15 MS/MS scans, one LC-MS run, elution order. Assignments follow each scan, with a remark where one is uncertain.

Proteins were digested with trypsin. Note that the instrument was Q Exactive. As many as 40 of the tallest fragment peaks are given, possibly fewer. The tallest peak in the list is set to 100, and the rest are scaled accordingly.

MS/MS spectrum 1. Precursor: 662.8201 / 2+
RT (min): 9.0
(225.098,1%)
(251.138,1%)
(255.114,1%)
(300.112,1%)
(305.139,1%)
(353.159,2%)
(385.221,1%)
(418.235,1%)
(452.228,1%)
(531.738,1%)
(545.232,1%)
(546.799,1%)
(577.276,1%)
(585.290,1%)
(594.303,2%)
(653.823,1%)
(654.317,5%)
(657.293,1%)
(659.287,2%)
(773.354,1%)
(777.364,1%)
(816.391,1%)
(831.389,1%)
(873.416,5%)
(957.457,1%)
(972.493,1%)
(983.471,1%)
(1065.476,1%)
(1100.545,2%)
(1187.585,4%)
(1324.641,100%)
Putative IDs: {"HSQVGQGQSSGPR": "90%"}
Share of listed intensity explained: 85%
Bonds covered: 5 of 12
Residues the ladder does not order: Q6-R13
What each peak is: 1324.641 p, 654.317 p-NH3^2+, 873.416 y9, 1187.585 y12, 594.303 y12^2+, 353.159 b3, 1100.545 y11, 225.098 b2, 972.493 y10, 585.290 y12-H2O^2+, 653.823 p-H2O^2+, 816.391 y8, 452.228 b4

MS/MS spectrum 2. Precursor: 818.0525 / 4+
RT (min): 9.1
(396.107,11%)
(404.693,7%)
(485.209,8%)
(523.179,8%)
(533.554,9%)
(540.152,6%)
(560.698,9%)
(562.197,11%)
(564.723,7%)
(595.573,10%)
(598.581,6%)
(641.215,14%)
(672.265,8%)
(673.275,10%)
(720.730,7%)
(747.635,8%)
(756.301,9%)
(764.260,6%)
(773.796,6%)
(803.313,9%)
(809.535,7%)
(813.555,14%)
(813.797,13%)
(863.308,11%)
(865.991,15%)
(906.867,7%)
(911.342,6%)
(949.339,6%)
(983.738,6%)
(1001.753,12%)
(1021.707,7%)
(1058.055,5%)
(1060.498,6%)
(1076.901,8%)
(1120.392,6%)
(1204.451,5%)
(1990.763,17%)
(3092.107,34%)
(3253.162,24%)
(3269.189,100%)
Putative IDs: {"HRPQSSDC(+57.02)C(+57.02)SQPSAGSSC(+57.02)C(+57.02)GGGSGQHSGGC(+57.02)C(+57.02)": "90%"}
Share of listed intensity explained: 50%
Bonds covered: 11 of 30
Residues the ladder does not order: H1-D7, S10-Q11, P12-A14, G15-S16, G24-H26, S27-G28, G29-C31
What each peak is: 3269.189 p, 813.555 p-H2O^4+, 813.797 p-NH3^4+, 396.107 y3, 533.554 b14^3+, 803.313 b23^3+, 560.698 y12^2+, 523.179 y11-H2O^2+, 672.265 b11^2+, 404.693 b7^2+, 720.730 y14^2+, 906.867 b17-NH3^2+, 564.723 b9^2+, 764.260 y15^2+, 540.152 y5, 949.339 y9, 1120.392 y12, 1204.451 b23^2+

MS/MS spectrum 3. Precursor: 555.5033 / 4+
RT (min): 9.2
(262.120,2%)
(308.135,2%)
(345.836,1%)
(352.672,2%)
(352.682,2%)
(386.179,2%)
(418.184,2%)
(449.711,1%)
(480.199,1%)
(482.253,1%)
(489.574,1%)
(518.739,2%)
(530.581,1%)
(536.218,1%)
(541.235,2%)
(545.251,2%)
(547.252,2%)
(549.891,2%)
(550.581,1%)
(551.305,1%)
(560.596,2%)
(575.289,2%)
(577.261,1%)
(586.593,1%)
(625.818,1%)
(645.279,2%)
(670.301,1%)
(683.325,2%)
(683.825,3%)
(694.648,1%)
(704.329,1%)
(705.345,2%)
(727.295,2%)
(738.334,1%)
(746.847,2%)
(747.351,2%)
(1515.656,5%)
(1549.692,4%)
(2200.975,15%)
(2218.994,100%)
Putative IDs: {"HSTSQEGQDTIHGHPGSSSGGR": "90%"}
Share of listed intensity explained: 15%
Bonds covered: 7 of 21
Residues the ladder does not order: S2-Q5, Q8-T10, I11-H12, G13-H14, P15-R22
What each peak is: 1515.656 b14, 1549.692 y16, 747.351 y15^2+ M+1, 541.235 b5, 746.847 y15^2+, 352.672 y8^2+, 727.295 b7, 262.120 b5-H2O^2+, 308.135 b3-H2O, 704.329 y8, 738.334 y15-NH3^2+, 449.711 y10^2+, 694.648 y21^3+, 536.218 b10^2+

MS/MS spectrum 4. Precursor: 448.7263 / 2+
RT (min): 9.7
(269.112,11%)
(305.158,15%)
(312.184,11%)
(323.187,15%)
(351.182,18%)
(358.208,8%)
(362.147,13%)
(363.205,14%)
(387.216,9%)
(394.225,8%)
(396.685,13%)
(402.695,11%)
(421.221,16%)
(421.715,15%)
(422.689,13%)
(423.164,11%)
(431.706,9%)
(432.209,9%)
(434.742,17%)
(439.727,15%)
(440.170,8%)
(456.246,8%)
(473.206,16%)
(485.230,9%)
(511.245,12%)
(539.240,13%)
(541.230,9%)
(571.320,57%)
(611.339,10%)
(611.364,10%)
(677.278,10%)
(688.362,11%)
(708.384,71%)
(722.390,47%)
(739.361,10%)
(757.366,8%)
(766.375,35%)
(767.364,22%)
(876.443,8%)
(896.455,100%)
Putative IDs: {"GMHGGVPGGK": "90%"}
Share of listed intensity explained: 23%
Bonds covered: 4 of 9
Residues the ladder does not order: G1-M2, P7-K10
What each peak is: 708.384 y8, 571.320 y7, 539.240 b6, 511.245 a6, 440.170 b5, 358.208 y4

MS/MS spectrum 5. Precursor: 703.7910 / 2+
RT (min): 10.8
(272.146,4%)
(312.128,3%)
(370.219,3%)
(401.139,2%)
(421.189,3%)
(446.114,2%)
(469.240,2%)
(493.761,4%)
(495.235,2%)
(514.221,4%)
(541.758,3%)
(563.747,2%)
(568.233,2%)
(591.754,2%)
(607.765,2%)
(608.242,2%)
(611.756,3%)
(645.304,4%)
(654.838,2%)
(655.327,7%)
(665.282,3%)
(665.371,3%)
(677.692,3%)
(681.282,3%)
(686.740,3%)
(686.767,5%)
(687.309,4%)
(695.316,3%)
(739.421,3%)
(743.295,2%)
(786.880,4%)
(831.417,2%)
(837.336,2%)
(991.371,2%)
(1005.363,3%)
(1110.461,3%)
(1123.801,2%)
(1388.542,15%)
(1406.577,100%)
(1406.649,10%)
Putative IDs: {"(-17.03)-QGQSSHYSQMDR": "90%"}
Share of listed intensity explained: 46%
Bonds covered: 3 of 11
Residues the ladder does not order: Q1-Q3, S4-H6, Y7-Q9, M10-R12
What each peak is: 1406.577 p, 1110.461 y9, 421.189 y3, 608.242 b6

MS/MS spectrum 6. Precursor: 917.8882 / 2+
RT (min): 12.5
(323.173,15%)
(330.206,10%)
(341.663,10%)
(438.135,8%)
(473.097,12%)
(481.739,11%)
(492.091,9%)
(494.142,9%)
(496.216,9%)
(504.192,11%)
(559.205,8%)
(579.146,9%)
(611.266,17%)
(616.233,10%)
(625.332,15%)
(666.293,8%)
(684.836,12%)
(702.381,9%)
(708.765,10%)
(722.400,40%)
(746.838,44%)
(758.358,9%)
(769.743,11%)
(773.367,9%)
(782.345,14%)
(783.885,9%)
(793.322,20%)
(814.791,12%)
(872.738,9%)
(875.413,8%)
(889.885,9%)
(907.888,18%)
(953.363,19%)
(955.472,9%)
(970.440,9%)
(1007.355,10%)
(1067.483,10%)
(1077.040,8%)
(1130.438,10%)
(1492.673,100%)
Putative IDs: {"(-17.03)-QC(+57.02)APPQQC(+57.02)C(+57.02)PPPQQR": "90%"}
Share of listed intensity explained: 40%
Bonds covered: 5 of 14
Residues the ladder does not order: Q1-A3, P4-Q7, P11-R15
What each peak is: 1492.673 y12, 746.838 y12^2+, 722.400 y6, 793.322 b7, 953.363 b8, 625.332 y5

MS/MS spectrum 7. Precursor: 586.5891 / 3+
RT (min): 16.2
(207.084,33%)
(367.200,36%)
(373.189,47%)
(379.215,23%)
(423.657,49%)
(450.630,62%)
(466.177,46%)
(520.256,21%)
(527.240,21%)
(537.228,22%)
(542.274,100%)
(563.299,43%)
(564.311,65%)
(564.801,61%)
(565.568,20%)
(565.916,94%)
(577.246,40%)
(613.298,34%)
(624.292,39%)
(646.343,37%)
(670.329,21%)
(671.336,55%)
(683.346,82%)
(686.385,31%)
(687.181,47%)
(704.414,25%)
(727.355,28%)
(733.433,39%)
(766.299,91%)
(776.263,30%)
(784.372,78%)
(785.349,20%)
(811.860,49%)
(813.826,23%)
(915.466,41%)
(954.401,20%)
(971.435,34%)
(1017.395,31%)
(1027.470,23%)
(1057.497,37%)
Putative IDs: {"M(+15.99)SC(+57.02)VAHSGGAGGGAYGFR": "90%"}
Share of listed intensity explained: 22%
Bonds covered: 7 of 17
Residues the ladder does not order: M1-G8, G9-A10, G16-R18
What each peak is: 542.274 y4, 784.372 y8, 423.657 b8^2+, 624.292 y14-NH3^2+, 613.298 y5, 727.355 y7, 379.215 y3, 670.329 y6

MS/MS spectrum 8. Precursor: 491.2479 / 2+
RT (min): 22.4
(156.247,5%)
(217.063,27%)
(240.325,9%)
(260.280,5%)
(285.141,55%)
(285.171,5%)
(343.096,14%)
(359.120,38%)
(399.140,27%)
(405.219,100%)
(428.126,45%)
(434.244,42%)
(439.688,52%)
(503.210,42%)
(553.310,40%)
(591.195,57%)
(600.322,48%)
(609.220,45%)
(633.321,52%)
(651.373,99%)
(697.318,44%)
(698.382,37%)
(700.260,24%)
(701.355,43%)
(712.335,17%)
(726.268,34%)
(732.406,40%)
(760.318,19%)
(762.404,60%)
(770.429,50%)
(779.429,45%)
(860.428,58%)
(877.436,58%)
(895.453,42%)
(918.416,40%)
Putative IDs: {"SDQDYILK": "75%"}
What each peak is: 651.373 y5, 762.404 y6-NH3, 877.436 y7-NH3, 591.195 b5-H2O, 609.220 b5, 779.429 y6, 359.120 internal-DQD

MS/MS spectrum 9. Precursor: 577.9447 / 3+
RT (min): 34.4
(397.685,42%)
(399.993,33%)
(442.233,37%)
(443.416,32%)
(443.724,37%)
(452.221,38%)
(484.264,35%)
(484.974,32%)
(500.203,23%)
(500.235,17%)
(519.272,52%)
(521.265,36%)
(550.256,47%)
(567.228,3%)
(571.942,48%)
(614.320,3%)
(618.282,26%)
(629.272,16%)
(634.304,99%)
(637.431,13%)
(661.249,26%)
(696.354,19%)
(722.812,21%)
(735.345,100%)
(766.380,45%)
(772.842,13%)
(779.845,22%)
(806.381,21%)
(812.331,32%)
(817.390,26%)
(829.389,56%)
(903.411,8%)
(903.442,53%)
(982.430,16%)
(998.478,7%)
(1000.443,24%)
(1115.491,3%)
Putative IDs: {"SLHFQTDPATDC(+57.02)ALR": "90%"}
Share of listed intensity explained: 46%
Bonds covered: 6 of 14
Residues the ladder does not order: S1-D7, C12-A13, L14-R15
What each peak is: 735.345 y6, 634.304 y5, 829.389 b7, 903.442 y8, 519.272 y4, 571.942 p-H2O^3+, 452.221 y8^2+, 1000.443 y9-H2O, 722.812 b13^2+, 806.381 y7, 696.354 b6-H2O

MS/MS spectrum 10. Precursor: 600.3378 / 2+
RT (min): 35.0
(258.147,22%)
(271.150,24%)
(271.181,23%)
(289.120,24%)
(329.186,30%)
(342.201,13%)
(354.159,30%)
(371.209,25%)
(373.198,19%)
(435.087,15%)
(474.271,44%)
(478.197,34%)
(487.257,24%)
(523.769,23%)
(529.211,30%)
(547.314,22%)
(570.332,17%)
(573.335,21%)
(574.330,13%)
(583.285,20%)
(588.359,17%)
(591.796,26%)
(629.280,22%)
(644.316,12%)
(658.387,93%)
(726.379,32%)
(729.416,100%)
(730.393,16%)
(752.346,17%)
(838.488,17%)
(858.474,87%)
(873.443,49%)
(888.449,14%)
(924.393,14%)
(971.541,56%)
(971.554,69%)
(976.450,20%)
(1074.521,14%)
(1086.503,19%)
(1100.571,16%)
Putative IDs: {"VELEAALQQAK": "90%"}
Share of listed intensity explained: 38%
Bonds covered: 5 of 10
Residues the ladder does not order: V1-E2, A6-L7, Q8-K11
What each peak is: 729.416 y7, 658.387 y6, 858.474 y8, 971.554 y9, 474.271 y4, 329.186 y3-NH3, 570.332 y5-NH3, 342.201 b3

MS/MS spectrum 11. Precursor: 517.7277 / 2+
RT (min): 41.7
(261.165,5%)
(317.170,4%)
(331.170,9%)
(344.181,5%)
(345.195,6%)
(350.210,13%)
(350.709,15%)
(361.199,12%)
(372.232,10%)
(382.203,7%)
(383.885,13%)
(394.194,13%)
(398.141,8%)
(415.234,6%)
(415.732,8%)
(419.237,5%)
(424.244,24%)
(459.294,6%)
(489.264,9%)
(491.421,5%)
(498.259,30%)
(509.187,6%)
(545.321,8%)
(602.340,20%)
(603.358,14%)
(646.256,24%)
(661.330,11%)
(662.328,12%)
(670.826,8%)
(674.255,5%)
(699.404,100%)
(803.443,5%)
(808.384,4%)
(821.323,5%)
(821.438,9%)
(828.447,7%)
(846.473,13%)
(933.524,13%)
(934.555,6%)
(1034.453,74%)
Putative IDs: {"(-17.03)-QDFYHWR": "90%"}
Share of listed intensity explained: 26%
Bonds covered: 4 of 6
Residues the ladder does not order: Q1-D2, W6-R7
What each peak is: 1034.453 p, 498.259 y3, 361.199 y2, 661.330 y4, 331.170 y4^2+, 674.255 b5, 808.384 y5

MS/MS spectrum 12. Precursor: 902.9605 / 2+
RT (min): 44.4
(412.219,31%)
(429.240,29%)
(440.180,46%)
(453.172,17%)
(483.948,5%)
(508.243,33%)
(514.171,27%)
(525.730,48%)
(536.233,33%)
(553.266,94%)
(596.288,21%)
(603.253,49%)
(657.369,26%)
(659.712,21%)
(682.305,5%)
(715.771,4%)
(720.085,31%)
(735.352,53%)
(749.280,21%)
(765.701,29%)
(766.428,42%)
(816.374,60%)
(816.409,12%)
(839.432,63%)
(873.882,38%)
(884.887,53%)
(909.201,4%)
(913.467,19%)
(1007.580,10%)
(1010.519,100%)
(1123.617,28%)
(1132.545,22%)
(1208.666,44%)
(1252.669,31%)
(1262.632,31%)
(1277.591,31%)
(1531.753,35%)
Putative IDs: {"(-17.03)-QEAQLELPEQQVGQPK": "90%"}
Share of listed intensity explained: 36%
Bonds covered: 7 of 15
Residues the ladder does not order: Q1-Q4, E9-Q11, G13-K16
What each peak is: 1010.519 y9, 553.266 b5, 440.180 b4, 536.233 b5-NH3, 1277.591 b11, 412.219 y4-NH3, 1252.669 y11, 429.240 y4, 1123.617 y10, 913.467 y8, 682.305 b6

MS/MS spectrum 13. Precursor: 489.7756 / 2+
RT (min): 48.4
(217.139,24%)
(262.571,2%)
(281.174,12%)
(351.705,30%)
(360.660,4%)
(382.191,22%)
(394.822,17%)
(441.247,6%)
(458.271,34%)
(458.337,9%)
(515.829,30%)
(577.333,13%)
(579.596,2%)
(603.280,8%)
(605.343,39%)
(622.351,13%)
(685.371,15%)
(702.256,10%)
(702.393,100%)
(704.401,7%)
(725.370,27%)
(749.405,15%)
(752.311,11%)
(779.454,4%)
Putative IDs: {"YLPFVPSR": "70%"}
What each peak is: 702.393 y6, 605.343 y5, 458.271 y4, 351.705 y6^2+, 685.371 y6-NH3, 441.247 y4-NH3

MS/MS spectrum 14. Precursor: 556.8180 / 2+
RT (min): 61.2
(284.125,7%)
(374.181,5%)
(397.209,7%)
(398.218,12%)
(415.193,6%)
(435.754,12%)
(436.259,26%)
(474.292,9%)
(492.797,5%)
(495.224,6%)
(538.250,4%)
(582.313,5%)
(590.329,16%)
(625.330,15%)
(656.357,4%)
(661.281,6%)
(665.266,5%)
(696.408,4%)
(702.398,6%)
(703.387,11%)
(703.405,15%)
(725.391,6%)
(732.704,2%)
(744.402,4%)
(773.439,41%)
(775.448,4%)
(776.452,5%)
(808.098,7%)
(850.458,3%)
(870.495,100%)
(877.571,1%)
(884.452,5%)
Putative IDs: {"EIPGKGGIWR": "45%"}
What each peak is: 870.495 y8, 773.439 y7, 435.754 y8^2+, 397.209 b4, 582.313 b6

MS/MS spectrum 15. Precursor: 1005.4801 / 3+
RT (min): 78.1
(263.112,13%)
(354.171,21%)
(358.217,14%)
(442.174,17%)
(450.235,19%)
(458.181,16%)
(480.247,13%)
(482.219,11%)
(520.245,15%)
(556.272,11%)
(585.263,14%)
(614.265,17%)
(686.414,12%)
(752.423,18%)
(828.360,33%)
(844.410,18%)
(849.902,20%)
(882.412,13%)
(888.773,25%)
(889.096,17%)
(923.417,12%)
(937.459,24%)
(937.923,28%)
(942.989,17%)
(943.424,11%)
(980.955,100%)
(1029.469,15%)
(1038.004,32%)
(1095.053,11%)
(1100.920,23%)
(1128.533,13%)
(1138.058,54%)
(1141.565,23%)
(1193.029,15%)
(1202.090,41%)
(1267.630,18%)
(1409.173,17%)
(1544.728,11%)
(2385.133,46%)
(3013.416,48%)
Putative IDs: {"(-17.03)-QIEQMQSLISDAEERGEQALQDAWQK": "90%"}
Share of listed intensity explained: 35%
Bonds covered: 7 of 25
Residues the ladder does not order: Q1-E3, M5-S7, D11-A12, E13-Q18, A19-K26
What each peak is: 980.955 y17^2+, 2385.133 y21-NH3, 828.360 b7, 937.459 y16^2+, 1141.565 b10, 354.171 b3, 844.410 y14^2+, 1128.533 y20-H2O^2+, 480.247 y8^2+, 923.417 b8-H2O, 482.219 b4